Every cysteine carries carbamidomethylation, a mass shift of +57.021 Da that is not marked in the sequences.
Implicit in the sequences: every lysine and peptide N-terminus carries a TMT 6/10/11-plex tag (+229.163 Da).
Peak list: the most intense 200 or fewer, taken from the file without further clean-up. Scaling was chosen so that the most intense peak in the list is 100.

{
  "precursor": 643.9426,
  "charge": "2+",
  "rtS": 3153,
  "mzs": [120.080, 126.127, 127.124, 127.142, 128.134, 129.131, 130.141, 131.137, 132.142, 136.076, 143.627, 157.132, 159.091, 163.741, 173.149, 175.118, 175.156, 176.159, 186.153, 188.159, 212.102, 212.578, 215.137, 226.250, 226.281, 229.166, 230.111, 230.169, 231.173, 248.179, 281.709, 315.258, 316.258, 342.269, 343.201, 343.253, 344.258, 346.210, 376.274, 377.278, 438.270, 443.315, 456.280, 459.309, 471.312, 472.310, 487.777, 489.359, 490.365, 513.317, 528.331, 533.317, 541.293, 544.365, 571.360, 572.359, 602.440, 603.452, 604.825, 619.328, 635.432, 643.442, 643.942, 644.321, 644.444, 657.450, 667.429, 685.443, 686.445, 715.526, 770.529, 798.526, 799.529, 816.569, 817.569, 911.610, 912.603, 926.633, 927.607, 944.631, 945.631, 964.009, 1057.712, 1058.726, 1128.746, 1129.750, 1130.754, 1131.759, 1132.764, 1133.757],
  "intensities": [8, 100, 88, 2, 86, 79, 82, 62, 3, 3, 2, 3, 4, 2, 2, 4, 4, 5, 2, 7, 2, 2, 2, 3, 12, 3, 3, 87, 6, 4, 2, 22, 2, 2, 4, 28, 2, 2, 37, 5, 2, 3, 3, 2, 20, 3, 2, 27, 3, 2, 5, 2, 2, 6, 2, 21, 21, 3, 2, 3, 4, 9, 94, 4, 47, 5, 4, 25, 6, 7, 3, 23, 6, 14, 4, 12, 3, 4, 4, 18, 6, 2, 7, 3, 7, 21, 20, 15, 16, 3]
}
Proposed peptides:
1. IQTIILK (very strong, 99%)
Cleavages seen: 6 of 6
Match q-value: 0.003
Measured neutral mass: 1285.871 Da
Interpreted peaks:
126.127: reporter
127.124: reporter
128.134: reporter
129.131: reporter
130.141: reporter
131.137: reporter
132.142: reporter M+1
212.102: int. QT-H2O
215.137: int. TI
230.111: int. QT
230.169: intact tag
231.173: intact tag M+1
315.258: a1
316.258: a1 M+1
343.253: b1
344.258: b1 M+1
376.274: y1
377.278: y1 M+1
443.315: a2
456.280: int. QTII
471.312: b2
472.310: b2 M+1
489.359: y2
490.365: y2 M+1
544.365: a3
572.359: b3
602.440: y3
635.432: p-NH3^2
643.942: p^2
644.444: p^2 M+1
657.450: a4
667.429: b4-H2O
685.443: b4
686.445: b4 M+1
715.526: y4
770.529: a5
798.526: b5
799.529: b5 M+1
816.569: y5
817.569: y5 M+1
911.610: b6
927.607: y6-NH3
944.631: y6
945.631: y6 M+1

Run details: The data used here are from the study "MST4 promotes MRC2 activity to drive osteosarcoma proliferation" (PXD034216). Sample species: Homo sapiens. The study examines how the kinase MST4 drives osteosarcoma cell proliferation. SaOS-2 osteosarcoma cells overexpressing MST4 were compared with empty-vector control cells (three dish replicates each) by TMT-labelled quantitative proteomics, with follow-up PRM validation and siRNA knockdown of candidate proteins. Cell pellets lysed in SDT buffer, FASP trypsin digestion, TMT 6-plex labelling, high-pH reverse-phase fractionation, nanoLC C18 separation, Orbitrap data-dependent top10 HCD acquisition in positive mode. Digest: trypsin. Fragment spectra were generated by HCD and measured on Orbitrap Fusion.